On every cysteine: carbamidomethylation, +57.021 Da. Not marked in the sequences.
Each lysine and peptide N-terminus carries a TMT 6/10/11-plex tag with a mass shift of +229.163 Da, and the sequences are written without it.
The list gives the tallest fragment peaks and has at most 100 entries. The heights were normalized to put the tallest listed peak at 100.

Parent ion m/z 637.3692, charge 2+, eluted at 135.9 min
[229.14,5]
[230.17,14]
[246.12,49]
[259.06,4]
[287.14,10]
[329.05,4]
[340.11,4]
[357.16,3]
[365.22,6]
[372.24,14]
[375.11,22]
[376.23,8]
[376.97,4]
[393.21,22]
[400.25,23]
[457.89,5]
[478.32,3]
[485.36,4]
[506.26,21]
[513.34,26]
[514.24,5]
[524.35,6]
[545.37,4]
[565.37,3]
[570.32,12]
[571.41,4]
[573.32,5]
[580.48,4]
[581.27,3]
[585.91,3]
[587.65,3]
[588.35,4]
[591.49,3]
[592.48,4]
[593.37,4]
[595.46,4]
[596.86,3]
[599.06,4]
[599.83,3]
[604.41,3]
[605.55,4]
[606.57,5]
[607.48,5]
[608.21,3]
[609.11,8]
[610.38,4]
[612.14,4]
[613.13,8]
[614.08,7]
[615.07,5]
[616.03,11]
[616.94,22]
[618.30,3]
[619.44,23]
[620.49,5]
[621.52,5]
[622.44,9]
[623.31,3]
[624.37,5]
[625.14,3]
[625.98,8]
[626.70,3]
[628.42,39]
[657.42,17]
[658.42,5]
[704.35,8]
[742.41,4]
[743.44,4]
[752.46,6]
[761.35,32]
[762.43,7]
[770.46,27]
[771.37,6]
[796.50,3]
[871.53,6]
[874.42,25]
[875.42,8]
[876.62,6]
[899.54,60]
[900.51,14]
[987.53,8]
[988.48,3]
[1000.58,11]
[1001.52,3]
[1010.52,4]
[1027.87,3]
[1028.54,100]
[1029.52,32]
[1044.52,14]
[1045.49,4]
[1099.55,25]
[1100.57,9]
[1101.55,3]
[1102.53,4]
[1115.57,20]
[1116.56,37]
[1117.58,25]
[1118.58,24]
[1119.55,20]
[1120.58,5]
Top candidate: GLLGSLEEAR
How sure: very high, 99%
Mods: only the fixed ones
Chemical formula: C52[13C]4H97N14[15N]O18
Calculated mass: 1272.7241 Da
From protein: Rootletin (Crocc, Q8CJ40)
Position in protein: 1366-1375
Precursor neutral mass: 1272.724 Da
Order not shown by the fragments: none
Fragment ions: 246.12 (y2); 375.11 (y3); 704.35 (y6); 761.35 (y7); 874.42 (y8); 987.53 (y9); 287.14 (b1); 400.25 (b2); 513.34 (b3); 570.32 (b4); 657.42 (b5); 770.46 (b6); 899.54 (b7); 1028.54 (b8); 1099.55 (b9); 229.14 (y2-NH3); 357.16 (y3-H2O); 752.46 (b6-H2O); 1010.52 (b8-H2O); 372.24 (a2); 485.36 (a3); 871.53 (a7); 1000.58 (a8); 628.42 (p-H2O++); 376.23 (y3 13C); 514.24 (b3 13C); 571.41 (b4 13C); 658.42 (b5 13C); 762.43 (y7 13C); 771.37 (b6 13C); 875.42 (y8 13C); 900.51 (b7 13C); 988.48 (y9 13C); 1029.52 (b8 13C); 1100.57 (b9 13C)

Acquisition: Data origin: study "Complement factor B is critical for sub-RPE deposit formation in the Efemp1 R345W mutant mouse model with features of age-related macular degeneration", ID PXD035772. The sample comes from Mus musculus. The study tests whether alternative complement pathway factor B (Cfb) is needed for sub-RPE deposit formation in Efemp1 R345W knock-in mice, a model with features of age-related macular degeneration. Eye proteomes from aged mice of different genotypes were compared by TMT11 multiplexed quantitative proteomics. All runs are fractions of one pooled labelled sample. Cleaved with trypsin. Fragmentation: CID; instrument: Orbitrap Fusion Lumos. Fragment masses are of low resolution, good to about 0.5 m/z.